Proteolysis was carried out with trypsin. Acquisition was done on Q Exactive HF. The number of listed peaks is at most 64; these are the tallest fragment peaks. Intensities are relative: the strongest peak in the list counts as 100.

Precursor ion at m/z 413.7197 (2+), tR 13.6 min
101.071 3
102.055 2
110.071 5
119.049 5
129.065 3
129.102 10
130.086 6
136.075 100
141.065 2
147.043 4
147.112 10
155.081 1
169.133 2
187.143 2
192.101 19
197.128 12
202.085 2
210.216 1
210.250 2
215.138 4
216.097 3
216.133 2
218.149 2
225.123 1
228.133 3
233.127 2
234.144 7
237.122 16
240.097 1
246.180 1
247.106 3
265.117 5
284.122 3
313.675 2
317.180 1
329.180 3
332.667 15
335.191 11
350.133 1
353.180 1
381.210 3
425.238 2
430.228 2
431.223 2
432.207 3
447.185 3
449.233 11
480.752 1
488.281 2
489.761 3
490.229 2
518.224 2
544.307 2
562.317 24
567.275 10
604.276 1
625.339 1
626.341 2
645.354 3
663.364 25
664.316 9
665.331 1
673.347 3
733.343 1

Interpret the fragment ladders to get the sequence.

Precursor m/z 413.7197 at 2+ works out to 825.425 Da neutral mass.

The y-ion series, read from the C-terminus, with a start of 19.018 (water plus a proton):
y1 147.112: +128.094 = K
y2 234.144: +87.032 = S
y3 335.191: +101.047 = T
y4 449.233: +114.042 = N
y5 562.317: +113.084 = L/I
y6 663.364: +101.047 = T
What remains between the final y ion and the whole peptide (MH+)? 163.07 = Y

Matched to YTLNTSK, 825.423 Da calc. Note that the steps do not separate L from I.

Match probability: 99%
Fragment assignments:
y1-H2O	129.102
y1-NH3	130.086
imm Y	136.075
y1	147.112
internal TL-CO	187.143
internal TL-H2O	197.128
internal TL	215.138
internal NT	216.097
y2-H2O	216.133
y4++	225.123
internal LN	228.133
y2	234.144
a2	237.122
b2-H2O	247.106
b2	265.117
y3-H2O	317.180
internal TLN	329.180
y3	335.191
internal TLNT	430.228
y4-H2O	431.223
y4-NH3	432.207
y4	449.233
y5-H2O	544.307
y5	562.317
y6-H2O	645.354
y6	663.364